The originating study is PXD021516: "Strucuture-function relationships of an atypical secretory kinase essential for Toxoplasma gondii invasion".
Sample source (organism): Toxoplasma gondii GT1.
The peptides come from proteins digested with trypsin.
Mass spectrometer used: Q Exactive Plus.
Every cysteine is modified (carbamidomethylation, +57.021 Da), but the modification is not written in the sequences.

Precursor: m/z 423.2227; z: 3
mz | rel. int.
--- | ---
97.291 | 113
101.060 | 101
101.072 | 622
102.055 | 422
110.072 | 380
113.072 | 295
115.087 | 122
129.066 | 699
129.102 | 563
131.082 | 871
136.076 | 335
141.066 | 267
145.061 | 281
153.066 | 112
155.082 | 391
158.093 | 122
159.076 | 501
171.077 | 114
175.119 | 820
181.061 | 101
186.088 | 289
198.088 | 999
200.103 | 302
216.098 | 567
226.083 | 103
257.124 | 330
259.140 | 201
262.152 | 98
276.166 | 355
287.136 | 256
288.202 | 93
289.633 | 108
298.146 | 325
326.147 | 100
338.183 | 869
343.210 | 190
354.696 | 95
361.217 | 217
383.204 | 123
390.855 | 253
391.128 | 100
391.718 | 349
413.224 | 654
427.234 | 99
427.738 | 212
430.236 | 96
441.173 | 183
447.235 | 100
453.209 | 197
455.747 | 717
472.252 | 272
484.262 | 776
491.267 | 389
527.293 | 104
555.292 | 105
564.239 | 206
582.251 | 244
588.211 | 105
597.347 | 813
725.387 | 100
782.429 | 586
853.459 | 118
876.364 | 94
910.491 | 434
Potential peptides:
#1 ASGAAGAGQLAHTR (99%)
Mods: none; Elemental formula: C51H86N20O18; Monoisotopic mass: 1266.6429 Da; Precursor mass error: +2.7 ppm; Cleavages seen: 11 of 13; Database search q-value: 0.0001; Protein match: Coatomer subunit gamma (TGGT1_273370, S7V3E5); Residues: 696-709; Organism: Toxoplasma gondii
Peak labels: 101.07 is imm Q; 110.07 is imm H; 129.07 is int. GA; 131.08 is a2; 141.07 is b2-H2O; 145.06 is int. SG; 158.09 is y1-NH3; 159.08 is b2; 175.12 is y1; 186.09 is int. GQ; 198.09 is b3-H2O; 200.10 is int. GAA; 216.10 is b3; 257.12 is int. AGQ; 259.14 is y2-NH3; 276.17 is y2; 287.14 is b4; 354.70 is y6-NH3++; 383.20 is y7-NH3++; 391.72 is y7++; 413.22 is y3; 427.23 is y8++; 447.24 is y9-NH3++; 455.75 is y9++; 484.26 is y4; 491.27 is y10++; 555.29 is y12++; 597.35 is y5; 782.43 is y7; 853.46 is y8; 910.49 is y9